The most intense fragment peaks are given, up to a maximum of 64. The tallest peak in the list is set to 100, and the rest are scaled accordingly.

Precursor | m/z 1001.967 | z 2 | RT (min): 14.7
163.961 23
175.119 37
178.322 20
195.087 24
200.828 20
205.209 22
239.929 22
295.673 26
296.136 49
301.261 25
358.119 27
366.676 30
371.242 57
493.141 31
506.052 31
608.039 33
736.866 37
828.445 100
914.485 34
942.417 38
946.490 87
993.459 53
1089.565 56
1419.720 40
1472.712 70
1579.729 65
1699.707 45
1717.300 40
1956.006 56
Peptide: TGHQC[Carbamidomethyl]SMSTGKPTC[Carbamidomethyl]VPVR
Confidence: highly likely, 90%
PTMs: carbamidomethylation on C5 and carbamidomethylation on C14
Calculated monoisotopic mass: 2001.9183 Da
Measured neutral mass: 2001.919 Da
Residues the ladder does not order: T1-H3, S6-K11, P12-V15, P16-V17
Fragment assignments:
y1 +R: 175.119
y3 +PV: 371.242
y7: 828.445
y13: 1419.720
y14 +C[Carbamidomethyl]: 1579.729
b3 +TGH: 296.136
precursor-NH3++: 993.459

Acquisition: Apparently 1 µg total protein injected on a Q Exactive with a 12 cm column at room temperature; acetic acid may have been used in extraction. The peptides come from proteins digested with trypsin. For these spectra the fragmentation method was HCD.